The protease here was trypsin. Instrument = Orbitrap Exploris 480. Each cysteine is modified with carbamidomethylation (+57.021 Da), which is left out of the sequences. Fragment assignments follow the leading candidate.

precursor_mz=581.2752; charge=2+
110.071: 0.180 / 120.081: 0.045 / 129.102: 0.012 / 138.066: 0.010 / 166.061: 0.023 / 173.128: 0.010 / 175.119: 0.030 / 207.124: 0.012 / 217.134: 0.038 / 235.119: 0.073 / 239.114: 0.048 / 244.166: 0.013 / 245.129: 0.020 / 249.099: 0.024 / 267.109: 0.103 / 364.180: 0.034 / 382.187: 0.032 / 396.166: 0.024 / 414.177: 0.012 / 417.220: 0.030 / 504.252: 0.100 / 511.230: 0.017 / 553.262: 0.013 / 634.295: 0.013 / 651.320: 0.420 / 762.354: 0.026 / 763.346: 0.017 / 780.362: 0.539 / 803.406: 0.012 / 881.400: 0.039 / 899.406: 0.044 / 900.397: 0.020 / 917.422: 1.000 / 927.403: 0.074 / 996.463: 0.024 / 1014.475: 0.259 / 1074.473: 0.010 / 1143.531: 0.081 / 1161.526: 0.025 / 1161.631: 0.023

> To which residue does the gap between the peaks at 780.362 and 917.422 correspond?
The gap equals 137.060 and corresponds to histidine (H), which has a residue mass of 137.059.

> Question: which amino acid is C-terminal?
R, that is, arginine.

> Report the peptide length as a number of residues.
Number of residues: 10.

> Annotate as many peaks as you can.
ion	m/z
y(1)	175.119
y(4)	417.220
y(5)	504.252
y(6)	651.320
y(7)	780.362
y(8)	917.422
y(9)	1014.475
b(2)	245.129
b(3)	382.187
b(4)	511.230
y(6)-NH3	634.295
y(7)-H2O	762.354
y(8)-H2O	899.406
y(8)-NH3	900.397
y(9)-H2O	996.463
b(3)-H2O	364.180
a(2)	217.134
internal-PH-CO	207.124
internal-PH	235.119
internal-HE-CO	239.114
internal-HE-H2O	249.099
internal-HE	267.109
internal-HEF-H2O	396.166
internal-HEF	414.177
imm H	110.071
imm F	120.081

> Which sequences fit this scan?
FPHEFSGGQR
Conf.: 99%

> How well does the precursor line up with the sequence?
Calculated m/z: 581.2754; error: -0.4 ppm.

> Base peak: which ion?
At m/z 917.422 the ion is y(8), which denotes the last 8 residues (HEFSGGQR), charge 1+.

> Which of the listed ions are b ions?
b2, b3 and b4.

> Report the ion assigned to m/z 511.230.
The signal at m/z 511.230 corresponds to b(4), namely the first 4 residues (FPHE), charge 1+.